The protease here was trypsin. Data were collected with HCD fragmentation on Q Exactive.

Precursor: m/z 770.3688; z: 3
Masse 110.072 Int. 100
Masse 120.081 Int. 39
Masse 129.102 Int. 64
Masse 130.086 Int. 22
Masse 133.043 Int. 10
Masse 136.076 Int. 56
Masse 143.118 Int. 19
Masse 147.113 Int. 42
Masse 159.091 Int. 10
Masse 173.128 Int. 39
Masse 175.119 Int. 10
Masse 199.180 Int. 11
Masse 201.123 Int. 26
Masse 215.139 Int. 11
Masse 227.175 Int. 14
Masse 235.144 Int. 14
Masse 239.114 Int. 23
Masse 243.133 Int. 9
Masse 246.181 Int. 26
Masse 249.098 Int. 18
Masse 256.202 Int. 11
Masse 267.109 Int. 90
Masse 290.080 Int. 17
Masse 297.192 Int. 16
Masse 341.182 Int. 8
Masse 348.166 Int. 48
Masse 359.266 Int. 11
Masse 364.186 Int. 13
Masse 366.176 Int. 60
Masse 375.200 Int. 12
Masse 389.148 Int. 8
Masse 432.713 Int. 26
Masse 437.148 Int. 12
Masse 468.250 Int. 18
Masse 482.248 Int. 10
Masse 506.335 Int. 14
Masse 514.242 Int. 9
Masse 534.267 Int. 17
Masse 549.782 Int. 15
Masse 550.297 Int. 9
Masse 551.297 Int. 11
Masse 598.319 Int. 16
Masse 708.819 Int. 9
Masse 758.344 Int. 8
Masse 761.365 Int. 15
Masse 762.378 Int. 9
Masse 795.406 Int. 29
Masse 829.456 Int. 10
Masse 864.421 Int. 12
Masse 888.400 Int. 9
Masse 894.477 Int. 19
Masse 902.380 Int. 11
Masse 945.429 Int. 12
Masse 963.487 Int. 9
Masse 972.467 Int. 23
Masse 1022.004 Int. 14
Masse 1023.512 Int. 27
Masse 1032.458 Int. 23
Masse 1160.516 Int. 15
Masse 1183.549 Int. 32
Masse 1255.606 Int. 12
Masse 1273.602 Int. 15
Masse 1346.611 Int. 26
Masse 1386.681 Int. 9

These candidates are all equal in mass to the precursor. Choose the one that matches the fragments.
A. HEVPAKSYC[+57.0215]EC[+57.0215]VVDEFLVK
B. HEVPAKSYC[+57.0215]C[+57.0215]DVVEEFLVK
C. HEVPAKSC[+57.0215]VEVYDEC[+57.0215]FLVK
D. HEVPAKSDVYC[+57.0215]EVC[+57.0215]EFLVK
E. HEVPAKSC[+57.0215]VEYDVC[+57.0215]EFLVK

The answer is HEVPAKSDVYC[+57.0215]EVC[+57.0215]EFLVK, option D.

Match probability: 0.99
Peak annotations: y1 = 147.113, y2 = 246.181, y3 = 359.266, y4 = 506.335, y6 = 795.406, y7 = 894.477, y8 = 1023.512, y9 = 1183.549, y10 = 1346.611, y16(2+) = 972.467, y17(2+) = 1022.004, b2 = 267.109, b3 = 366.176, b5 = 534.267, b7(2+) = 375.200, b8 = 864.421, b8(2+) = 432.713, b9 = 963.487, b9(2+) = 482.248, b15(2+) = 902.380, b17(2+) = 1032.458, y1-18 = 129.102, y1-17 = 130.086, b2-18 = 249.098, b3-18 = 348.166, a2 = 239.114, C[+57.0215]E internal = 290.080, PAK internal = 297.192, C[+57.0215]EV internal = 389.148, C[+57.0215]EF internal = 437.148, PAKSDV internal = 598.319, imm. H = 110.072, imm. F = 120.081, imm. C(cam) = 133.043, imm. Y = 136.076